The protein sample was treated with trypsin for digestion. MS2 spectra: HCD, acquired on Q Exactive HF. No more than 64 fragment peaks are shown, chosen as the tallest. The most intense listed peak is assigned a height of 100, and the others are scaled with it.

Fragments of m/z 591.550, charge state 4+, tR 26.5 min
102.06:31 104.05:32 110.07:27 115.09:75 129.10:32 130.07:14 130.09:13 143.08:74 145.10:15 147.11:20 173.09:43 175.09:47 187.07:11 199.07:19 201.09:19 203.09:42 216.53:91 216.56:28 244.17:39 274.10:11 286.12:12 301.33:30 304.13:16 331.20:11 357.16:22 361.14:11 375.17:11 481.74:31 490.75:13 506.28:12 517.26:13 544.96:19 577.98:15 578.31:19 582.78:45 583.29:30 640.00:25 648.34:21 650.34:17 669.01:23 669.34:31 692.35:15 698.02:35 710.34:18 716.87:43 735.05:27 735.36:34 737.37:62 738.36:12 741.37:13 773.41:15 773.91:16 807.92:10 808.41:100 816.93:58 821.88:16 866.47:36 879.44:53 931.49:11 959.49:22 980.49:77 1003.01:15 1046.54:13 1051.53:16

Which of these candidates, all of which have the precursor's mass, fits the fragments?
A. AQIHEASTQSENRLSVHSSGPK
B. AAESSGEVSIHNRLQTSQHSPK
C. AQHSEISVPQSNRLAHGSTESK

Best fit: B

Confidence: 0.99
Peak labels: 147.11 -> y1, 244.17 -> y2, 331.20 -> y3, 648.34 -> y11^2, 716.87 -> y12^2, 773.41 -> y13^2, 816.93 -> y14^2, 544.96 -> y14^3, 866.47 -> y15^2, 577.98 -> y15^3, 959.49 -> y17^2, 640.00 -> y17^3, 1003.01 -> y18^2, 669.01 -> y18^3, 1046.54 -> y19^2, 698.02 -> y19^3, 143.08 -> b2, 129.10 -> y1-H2O, 130.09 -> y1-NH3, 807.92 -> y14-H2O^2, 115.09 -> a2, 173.09 -> int. AE-CO, 187.07 -> int. GE, 201.09 -> int. AE, 274.10 -> int. SGE, 361.14 -> int. ESSG, 102.06 -> E immonium, 110.07 -> H immonium, 578.31 -> y15^3 iso1, 669.34 -> y18^3 iso1, 773.91 -> y13^2 iso1